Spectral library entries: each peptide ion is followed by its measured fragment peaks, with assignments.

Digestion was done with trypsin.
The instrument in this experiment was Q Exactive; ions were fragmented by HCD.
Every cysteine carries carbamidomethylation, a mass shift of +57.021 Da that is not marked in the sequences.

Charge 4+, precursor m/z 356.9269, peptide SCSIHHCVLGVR
101.071 234
105.066 130
110.071 235 immonium H
120.080 206
129.102 322
130.086 118
133.042 146 immonium C(cam)
136.075 197
143.117 87
147.112 240
157.060 76
158.091 100 y1-17
171.112 313
173.127 69
175.118 428 y1
183.113 111
183.148 159
197.127 67
199.106 141
214.154 82
219.111 126
219.589 162
221.909 98
235.143 97
242.186 99
248.069 99 b2
258.650 190
264.133 130
272.122 125
274.185 79 y2
307.174 234
310.175 160
318.473 181
331.207 999 y3
337.675 338
367.133 95
385.137 70
394.217 72
396.166 104
406.188 106
411.864 74
417.541 114
419.237 151
423.257 221
427.671 228
433.690 154
438.169 75
441.669 219 b7^2
442.742 132
444.294 297 y4
455.259 94
473.280 135
477.204 158
498.215 73
509.286 88
516.291 676
535.223 75
541.366 66
586.314 104
587.305 66
598.319 86
635.266 70
674.341 250
722.297 85 b6
Confidence: 99%